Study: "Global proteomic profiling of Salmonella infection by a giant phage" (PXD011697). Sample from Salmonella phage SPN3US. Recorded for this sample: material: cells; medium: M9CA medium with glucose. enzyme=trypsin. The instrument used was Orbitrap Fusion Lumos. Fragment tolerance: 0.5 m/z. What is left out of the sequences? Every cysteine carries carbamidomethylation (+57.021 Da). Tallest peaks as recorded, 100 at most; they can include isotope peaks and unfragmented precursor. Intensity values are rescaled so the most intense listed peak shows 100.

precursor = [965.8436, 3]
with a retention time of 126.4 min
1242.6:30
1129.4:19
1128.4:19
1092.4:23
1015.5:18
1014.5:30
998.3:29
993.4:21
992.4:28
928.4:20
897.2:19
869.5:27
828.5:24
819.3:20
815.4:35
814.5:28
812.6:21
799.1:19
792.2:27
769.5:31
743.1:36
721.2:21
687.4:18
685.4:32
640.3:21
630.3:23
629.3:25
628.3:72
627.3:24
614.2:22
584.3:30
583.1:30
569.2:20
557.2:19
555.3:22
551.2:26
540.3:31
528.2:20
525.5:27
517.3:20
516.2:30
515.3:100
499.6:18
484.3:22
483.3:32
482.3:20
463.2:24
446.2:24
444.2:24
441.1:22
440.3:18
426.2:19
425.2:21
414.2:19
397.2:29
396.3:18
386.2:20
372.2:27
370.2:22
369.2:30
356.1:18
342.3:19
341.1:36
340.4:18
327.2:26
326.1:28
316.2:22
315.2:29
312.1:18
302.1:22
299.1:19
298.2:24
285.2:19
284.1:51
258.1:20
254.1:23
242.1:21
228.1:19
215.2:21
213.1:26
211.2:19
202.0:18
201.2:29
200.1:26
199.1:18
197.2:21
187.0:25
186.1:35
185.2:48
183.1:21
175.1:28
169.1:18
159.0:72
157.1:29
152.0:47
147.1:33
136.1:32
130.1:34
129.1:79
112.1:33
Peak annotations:
mz,ion
147.1,y1
284.1,y2
525.5,y5
1242.6,y12
1128.4,y22++
213.1,b2
583.1,b5
640.3,b6
129.1,y1-H2O
185.2,a2
Sequences that fit:
- VIELQGIAGTSAARERGEGFQQAVAAHK picked at isotope +1 (60%)